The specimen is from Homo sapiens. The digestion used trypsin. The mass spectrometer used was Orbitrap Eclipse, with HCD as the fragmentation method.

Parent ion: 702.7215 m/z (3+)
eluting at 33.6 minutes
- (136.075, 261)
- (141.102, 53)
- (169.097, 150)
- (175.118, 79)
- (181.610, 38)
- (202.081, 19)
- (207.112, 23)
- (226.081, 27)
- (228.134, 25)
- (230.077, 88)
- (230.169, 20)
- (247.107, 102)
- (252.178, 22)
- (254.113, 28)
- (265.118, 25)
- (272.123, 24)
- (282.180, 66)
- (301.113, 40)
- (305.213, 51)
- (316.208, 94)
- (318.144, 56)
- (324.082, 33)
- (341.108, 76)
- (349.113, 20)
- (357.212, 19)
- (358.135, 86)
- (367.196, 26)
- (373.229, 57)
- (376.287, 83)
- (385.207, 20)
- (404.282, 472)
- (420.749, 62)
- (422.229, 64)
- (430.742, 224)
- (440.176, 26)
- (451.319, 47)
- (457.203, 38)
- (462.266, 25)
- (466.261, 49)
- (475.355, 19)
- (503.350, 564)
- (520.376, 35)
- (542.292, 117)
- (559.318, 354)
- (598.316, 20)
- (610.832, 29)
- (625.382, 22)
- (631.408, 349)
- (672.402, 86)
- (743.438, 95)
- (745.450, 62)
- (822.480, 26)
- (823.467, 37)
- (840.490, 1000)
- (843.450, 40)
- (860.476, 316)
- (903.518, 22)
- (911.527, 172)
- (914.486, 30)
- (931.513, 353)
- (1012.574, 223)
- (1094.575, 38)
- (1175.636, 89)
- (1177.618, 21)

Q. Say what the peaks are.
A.
y1 +R 175.118
y4 +SSI 462.266
y5 +P 559.318
y6 +L 672.402
y7 +A 743.438
y8 +P 840.490
y8++ 420.749
y9 +A 911.527
y10 +T 1012.574
y11 +Y 1175.636
b1 +(tmtpro)-V 404.282
b2 +V 503.350
b3 +Q 631.408
b4 +N 745.450
b5 +D 860.476
b6 +A 931.513
b7 +Y 1094.575
y5-NH3 542.292
y8-H2O 822.480
y8-NH3 823.467
b5-NH3 843.450
b6-NH3 914.486
b8-H2O 1177.618
a1 376.287
a2 475.355
a6 903.518
AP-CO internal 141.102
AP internal 169.097
ND-CO internal 202.081
VQ internal 228.134
ND internal 230.077
YT-H2O internal 247.107
PSS-H2O internal 254.113
YT internal 265.118
PSS internal 272.123
PAL internal 282.180
NDA internal 301.113
QND internal 358.135
LPSS internal 385.207
VQND internal 457.203
PALPS internal 466.261
immonium Y 136.075
cleaved tag 305.213

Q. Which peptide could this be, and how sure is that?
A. (tmtpro)-VVQNDAYTAPALPSSIR (0.99)

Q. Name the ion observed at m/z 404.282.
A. That's b1 at m/z 404.282, in other words the first residue (V), charge 1+.

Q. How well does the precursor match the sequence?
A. Using the theoretical m/z of 702.7220, one obtains an error of -0.7 ppm.